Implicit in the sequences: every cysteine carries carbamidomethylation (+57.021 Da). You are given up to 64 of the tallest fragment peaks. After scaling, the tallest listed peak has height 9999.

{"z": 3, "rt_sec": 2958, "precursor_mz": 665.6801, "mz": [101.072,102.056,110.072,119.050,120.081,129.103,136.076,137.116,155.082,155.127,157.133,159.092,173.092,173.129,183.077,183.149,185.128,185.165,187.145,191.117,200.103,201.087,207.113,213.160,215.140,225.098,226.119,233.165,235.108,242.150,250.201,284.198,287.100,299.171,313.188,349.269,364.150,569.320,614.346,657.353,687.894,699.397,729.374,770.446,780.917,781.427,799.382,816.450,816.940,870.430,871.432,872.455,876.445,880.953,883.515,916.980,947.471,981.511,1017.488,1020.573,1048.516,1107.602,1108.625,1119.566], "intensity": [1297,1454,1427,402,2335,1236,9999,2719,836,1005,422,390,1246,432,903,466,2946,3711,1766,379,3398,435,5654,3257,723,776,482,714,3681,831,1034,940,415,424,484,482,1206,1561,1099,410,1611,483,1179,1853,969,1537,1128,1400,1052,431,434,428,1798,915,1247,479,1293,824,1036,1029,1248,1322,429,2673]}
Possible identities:
1) YAEAGEGPISHLATTALQR(+10.01), probability 99%
Formula: C80[13C]6H137N21[15N]4O29 | Calculated mass: 1994.0097 Da | Mass error: +4.4 ppm | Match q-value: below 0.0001 | Protein match: Microsomal triglyceride transfer protein large subunit (MTTP, P55157) | Precursor neutral mass: 1994.018 Da | Order not fixed by the main ion series: Y1-A2, G5-E6, G7-I9, T14-L17
Annotation: 136.08 Imm-Y; 207.11 a2; 235.11 b2; 185.13 y1; 770.45 y7; 687.89 y13^2+; 102.06 Imm-E; 110.07 Imm-H; 816.45 y16^2+; 1107.60 y10; 101.07 Imm-Q; 883.52 y8; 173.09 int. AT; 364.15 b3; 1020.57 y9; 780.92 y15^2+; 880.95 y17^2+; 183.08 int. AE-H2O; 155.08 int. GP; 242.15 int. LQ; 225.10 int. SH; 313.19 y2; 699.40 y6; 201.09 int. AE; 872.46 y17-NH3^2+

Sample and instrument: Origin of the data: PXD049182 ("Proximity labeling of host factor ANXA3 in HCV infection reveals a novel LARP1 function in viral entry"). The peptides come from proteins digested with trypsin. The measurements used Q Exactive as the mass spectrometer and HCD for fragmentation.